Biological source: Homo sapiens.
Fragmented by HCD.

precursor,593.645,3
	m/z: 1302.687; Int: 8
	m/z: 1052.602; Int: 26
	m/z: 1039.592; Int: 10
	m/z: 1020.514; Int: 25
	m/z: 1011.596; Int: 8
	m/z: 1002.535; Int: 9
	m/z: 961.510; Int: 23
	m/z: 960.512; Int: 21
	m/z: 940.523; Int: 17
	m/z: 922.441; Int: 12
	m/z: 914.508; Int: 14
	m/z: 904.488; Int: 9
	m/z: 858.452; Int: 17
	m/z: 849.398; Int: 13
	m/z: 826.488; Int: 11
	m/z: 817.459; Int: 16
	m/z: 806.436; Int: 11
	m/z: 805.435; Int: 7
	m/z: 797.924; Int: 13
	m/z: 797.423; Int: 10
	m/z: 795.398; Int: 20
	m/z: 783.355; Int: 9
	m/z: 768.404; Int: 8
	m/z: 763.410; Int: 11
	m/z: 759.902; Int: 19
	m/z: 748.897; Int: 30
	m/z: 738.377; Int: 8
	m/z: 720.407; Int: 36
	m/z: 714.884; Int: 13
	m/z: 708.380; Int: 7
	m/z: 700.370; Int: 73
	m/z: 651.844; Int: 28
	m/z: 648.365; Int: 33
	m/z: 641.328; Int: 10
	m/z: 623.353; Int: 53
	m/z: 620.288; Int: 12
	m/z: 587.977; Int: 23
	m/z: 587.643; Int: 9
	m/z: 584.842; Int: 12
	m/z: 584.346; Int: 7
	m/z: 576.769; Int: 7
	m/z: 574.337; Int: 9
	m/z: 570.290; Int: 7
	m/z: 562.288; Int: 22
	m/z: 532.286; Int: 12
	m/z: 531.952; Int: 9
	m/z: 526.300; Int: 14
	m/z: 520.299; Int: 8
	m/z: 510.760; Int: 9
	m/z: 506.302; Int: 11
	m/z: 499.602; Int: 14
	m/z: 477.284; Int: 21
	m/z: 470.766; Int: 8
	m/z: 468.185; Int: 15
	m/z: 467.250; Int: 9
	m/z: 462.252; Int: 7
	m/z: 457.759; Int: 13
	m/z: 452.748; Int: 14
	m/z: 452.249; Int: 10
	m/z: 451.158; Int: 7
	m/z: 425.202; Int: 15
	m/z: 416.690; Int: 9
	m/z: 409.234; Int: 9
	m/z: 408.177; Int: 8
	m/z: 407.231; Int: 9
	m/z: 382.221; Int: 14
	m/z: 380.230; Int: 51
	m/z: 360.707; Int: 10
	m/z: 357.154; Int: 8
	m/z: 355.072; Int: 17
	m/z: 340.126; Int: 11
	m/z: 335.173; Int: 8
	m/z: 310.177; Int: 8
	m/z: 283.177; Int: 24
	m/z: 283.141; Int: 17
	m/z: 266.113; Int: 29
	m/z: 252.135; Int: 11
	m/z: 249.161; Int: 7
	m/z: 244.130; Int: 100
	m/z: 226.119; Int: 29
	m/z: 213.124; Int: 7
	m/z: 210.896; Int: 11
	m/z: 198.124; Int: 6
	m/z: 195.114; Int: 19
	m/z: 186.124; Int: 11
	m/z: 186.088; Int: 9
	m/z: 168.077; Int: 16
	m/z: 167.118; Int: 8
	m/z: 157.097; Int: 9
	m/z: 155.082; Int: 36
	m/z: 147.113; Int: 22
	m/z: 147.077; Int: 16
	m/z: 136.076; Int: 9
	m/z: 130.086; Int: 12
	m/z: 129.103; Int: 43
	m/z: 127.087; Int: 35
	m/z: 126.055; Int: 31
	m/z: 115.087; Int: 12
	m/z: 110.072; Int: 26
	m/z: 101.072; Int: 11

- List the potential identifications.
  QGPPPPGKPQGPPPQGDK
Match probability: 99%

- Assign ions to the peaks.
  a1 at 101.07, y1-H2O at 129.10, y1-NH3 at 130.09, y1 at 147.11, b2-H2O at 168.08, b2 at 186.09, y2-H2O at 244.13, internal-GPP at 252.14, b3-NH3 at 266.11, b3 at 283.14, internal-PGK at 283.18, internal-PPGK at 380.23, internal-PPPGK at 477.28, y15+++ at 499.60, y10++ at 510.76, y16+++ at 531.95, y16+++ M+1 at 532.29, internal-PPPPGK at 574.34, parent-H2O+++ at 587.64, y6 at 641.33, y13++ at 651.84, y14++ at 700.37, y7 at 738.38, y15++ at 748.90, y8 at 795.40, y16++ at 797.42, y16++ M+1 at 797.92, y10 at 1020.51, y13 at 1302.69